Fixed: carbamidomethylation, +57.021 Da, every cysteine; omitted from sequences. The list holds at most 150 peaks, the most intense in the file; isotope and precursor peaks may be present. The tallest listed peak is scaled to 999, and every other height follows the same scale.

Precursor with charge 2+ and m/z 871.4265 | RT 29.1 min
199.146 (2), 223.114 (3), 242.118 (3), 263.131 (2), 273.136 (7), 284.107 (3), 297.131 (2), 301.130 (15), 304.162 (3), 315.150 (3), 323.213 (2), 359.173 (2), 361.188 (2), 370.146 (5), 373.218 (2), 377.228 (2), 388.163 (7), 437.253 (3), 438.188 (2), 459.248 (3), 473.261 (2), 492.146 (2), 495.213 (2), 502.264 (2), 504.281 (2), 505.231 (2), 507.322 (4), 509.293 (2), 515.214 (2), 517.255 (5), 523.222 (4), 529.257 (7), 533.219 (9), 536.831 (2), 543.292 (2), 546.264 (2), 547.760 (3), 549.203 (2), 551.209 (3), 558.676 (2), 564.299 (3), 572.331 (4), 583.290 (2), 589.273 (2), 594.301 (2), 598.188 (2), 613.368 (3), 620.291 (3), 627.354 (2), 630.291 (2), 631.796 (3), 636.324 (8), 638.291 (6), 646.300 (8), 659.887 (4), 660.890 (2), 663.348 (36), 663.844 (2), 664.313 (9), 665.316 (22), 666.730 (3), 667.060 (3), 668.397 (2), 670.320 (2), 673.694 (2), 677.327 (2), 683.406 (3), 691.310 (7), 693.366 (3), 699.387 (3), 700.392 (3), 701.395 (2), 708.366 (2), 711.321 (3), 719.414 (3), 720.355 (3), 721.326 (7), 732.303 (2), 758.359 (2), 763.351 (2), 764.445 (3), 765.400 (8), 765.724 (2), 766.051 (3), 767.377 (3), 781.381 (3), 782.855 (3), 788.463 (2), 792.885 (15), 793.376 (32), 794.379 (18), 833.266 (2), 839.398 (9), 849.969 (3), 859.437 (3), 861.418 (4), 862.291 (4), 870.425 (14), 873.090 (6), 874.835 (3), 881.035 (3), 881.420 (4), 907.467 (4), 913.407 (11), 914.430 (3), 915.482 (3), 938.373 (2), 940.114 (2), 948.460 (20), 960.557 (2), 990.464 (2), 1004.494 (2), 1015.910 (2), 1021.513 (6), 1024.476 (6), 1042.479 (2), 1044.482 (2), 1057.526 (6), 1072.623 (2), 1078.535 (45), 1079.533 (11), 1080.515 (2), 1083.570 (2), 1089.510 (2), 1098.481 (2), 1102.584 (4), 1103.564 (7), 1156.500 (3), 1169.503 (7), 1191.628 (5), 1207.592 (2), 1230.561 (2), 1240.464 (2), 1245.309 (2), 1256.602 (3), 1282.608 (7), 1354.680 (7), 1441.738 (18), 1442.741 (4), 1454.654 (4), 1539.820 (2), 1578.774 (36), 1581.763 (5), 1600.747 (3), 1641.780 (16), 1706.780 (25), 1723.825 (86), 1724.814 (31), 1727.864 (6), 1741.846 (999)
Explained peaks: 304.162 [y(2) +ER], 663.348 [y(5) +PVY], 907.467 [y(7) +IM], 1021.513 [y(8) +N], 1078.535 [y(9) +G], 1191.628 [y(10) +L], 1354.680 [y(11) +Y], 1578.774 [y(13) +HS], 301.130 [b(2) +YH], 388.163 [b(3) +S], 664.313 [b(5) +YL], 721.326 [b(6) +G], 948.460 [b(8) +NI], 1004.494 [y(8)-NH3], 781.381 [y(13)-NH3^2+], 533.219 [b(4)-H2O], 646.300 [b(5)-H2O], 273.136 [a(2)], 1741.846 [p], 1079.533 [y(9) 13C]
Call: YHSYLGNIMPVYER
ID confidence: 90%
Modifications: none; Chemical formula: C80H116N20O22S; Calculated monoisotopic mass: 1740.8294 Da; Mass error: +5.2 ppm; Cleavages seen: 10 of 13; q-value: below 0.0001; Neutral mass: 1740.838 Da; Order not fixed by the main ion series: P10-Y12, E13-R14

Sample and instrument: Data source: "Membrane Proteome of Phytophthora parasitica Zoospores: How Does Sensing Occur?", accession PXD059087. The material is from Phytophthora nicotianae. Recorded for this sample: material: zoospore flagella membrane fraction; time: zoospore stage; medium: V8 liquid medium, then 2% water agar for 7 days, zoospores released in water; extract: membrane-enriched (Mem-PER), SDS-PAGE gel band in-gel tryptic digest. The digesting enzyme was trypsin. Data acquired on timsTOF Pro.